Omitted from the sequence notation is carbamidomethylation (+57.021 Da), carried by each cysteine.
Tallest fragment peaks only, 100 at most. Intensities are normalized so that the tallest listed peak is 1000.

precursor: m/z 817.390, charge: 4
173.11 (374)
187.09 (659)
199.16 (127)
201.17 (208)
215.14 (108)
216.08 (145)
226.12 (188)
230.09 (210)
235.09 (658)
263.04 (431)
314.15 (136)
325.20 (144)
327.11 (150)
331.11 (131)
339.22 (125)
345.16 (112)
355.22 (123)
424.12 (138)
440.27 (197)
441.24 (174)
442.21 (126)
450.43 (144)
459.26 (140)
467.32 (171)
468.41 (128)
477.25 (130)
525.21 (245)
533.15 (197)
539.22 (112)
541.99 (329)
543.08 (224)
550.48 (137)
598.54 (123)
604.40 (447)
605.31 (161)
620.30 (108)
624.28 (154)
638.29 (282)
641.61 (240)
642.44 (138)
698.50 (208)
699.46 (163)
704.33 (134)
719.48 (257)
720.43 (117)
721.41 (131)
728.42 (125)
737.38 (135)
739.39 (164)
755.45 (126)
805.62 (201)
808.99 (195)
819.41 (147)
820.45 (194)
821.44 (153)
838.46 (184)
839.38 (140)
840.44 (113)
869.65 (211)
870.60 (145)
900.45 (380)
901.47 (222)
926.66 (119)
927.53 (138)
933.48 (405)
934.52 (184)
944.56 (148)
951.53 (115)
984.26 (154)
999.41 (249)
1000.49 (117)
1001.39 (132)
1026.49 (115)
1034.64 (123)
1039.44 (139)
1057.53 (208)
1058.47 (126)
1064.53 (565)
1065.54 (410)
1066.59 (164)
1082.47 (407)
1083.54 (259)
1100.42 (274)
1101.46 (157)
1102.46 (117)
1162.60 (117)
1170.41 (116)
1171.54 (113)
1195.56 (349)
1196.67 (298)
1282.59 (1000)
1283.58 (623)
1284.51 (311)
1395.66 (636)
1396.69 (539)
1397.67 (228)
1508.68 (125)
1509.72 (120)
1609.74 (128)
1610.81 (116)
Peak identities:
  226.12 y(2) +AK(+8)
  339.22 y(3) +I
  467.32 y(4) +Q
  604.40 y(5) +H
  719.48 y(6) +D
  933.48 y(8) +DV
  1064.53 y(9) +M
  1195.56 y(10) +M
  1282.59 y(11) +S
  1395.66 y(12) +L
  698.50 y(12)^2+
  1508.68 y(13) +I
  1609.74 y(14) +T
  805.62 y(14)^2+
  869.65 y(16)^2+ +GA
  1034.64 y(19)^2+ +TND
  263.04 b(2) +MM
  477.25 b(4) +VD
  728.42 b(6) +K(+8)D
  900.45 b(8) +GD
  999.41 b(9) +V
  1100.42 b(10) +T
  1082.47 b(10)-H2O
  820.45 b(16)-H2O^2+
  235.09 a(2)
  984.26 y(18)^2+ or b(19)-H2O^2+
  605.31 y(5) iso1
  720.43 y(6) iso1
  901.47 b(8) iso1
  934.52 y(8) iso1
  1000.49 b(9) iso1
  1065.54 y(9) iso1
  1083.54 b(10)-H2O iso1
  1101.46 b(10) iso1
  1196.67 y(10) iso1
  1283.58 y(11) iso1
  1396.69 y(12) iso1
  1509.72 y(13) iso1
  1610.81 y(14) iso1
ID: MMVDK(+8)DGDVTVTNDGATILSMMDVDHQIAK(+8) [99%]
PTMs: a heavy SILAC label on K5 and a heavy SILAC label on K30 | Chemical formula: C122[13C]12H224N32[15N]4O49S4 | Matched intensity: 53% | Bonds covered: 20 of 29 | Protein's organism: Homo sapiens | Precursor neutral mass: 3265.531 Da | Order not shown by the fragments: V3-D4, K5-D6, G7-D8, T12-D14, G15-A16, D23-V24, A29-K30

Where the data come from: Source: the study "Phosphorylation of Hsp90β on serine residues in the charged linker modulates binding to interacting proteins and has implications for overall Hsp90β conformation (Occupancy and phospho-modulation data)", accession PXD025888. The biological material was derived from Homo sapiens. MS used: Orbitrap Fusion. Fragment masses are of low resolution, good to about 0.5 m/z.